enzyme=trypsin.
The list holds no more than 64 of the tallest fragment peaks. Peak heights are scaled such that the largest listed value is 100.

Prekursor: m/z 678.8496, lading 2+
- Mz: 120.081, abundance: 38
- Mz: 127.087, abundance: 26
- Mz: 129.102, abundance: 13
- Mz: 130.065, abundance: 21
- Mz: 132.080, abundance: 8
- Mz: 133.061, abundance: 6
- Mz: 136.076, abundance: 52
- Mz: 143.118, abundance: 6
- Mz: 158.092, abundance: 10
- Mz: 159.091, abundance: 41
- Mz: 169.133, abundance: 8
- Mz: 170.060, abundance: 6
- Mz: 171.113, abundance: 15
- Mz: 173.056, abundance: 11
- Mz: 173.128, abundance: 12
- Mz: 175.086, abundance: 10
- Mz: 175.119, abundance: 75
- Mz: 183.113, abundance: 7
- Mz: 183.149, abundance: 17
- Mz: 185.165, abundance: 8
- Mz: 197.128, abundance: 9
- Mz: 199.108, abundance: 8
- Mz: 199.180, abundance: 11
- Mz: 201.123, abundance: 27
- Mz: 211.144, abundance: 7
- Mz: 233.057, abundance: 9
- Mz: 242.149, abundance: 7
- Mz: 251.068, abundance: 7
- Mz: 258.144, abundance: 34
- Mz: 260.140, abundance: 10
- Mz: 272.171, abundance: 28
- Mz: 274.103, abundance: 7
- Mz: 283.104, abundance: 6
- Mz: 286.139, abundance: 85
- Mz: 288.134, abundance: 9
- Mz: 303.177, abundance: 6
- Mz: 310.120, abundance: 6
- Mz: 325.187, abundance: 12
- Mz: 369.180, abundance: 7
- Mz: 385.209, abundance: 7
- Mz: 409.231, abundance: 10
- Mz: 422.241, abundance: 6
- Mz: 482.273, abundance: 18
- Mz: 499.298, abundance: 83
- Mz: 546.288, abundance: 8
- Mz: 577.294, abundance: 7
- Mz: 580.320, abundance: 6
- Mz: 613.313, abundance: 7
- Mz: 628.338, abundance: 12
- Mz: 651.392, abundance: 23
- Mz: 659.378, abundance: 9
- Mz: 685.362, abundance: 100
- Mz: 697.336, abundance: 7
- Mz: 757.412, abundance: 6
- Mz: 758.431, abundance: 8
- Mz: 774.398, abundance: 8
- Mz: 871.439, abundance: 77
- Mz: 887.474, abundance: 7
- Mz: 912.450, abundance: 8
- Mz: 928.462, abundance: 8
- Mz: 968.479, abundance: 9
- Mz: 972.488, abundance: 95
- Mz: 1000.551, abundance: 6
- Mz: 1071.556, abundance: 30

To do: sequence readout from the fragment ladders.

Precursor m/z 678.8496 at 2+ works out to 1355.685 Da neutral mass.

y-ion series, C-terminus onward, starting at 19.018 (water plus a proton):
y1 175.119: +156.101 = R
y2 303.177: +128.058 = Q
y4 499.298: +196.121 = a gap (could be P + V, in either order)
y5 628.338: +129.040 = E
y6 685.362: +57.024 = G
y7 871.439: +186.077 = W
y8 972.488: +101.049 = T
y9 1071.556: +99.068 = V
Between the last y ion and the whole peptide (MH+): 285.14 = a gap (could be E + R, or V + W, in either order)

b-ion ladder, read starting at the N-terminus, from a single proton (1.007):
b2 173.056: +172.049 = a gap (could be D + G, in either order)
b3 286.139: +113.083 = L/I
b4 385.209: +99.070 = V

Sequence with mass gaps: <gap 172.049>LVTWGE<gap 196.121>QR. L stands for leucine or isoleucine, which have the same mass.

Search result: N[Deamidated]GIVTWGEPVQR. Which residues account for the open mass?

The gap of 172.049 is N[Deamidated]G, calculated 172.048.
The gap of 196.121 is PV, calculated 196.121.
Total: 1355.683 Da calculated, 1355.685 Da from the precursor.

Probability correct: 98%
Peaks accounted for: {"y1 +R": 175.12, "y2 +Q": 303.18, "y4 +PV": 499.30, "y5 +E": 628.34, "y6 +G": 685.36, "y7 +W": 871.44, "y8 +T": 972.49, "y9 +V": 1071.56, "b2 +N[Deamidated]G": 173.06, "b3 +I": 286.14, "b4 +V": 385.21, "y1-NH3": 158.09, "y4-NH3": 482.27, "a3": 258.14, "GI-CO internal": 143.12, "PV-CO internal": 169.13, "GI internal": 171.11, "VT-CO internal": 173.13, "VT-H2O internal": 183.11, "PV internal": 197.13, "VT internal": 201.12, "TW-CO internal": 260.14, "TW internal": 288.13, "PVQ internal": 325.19, "imm. W": 159.09}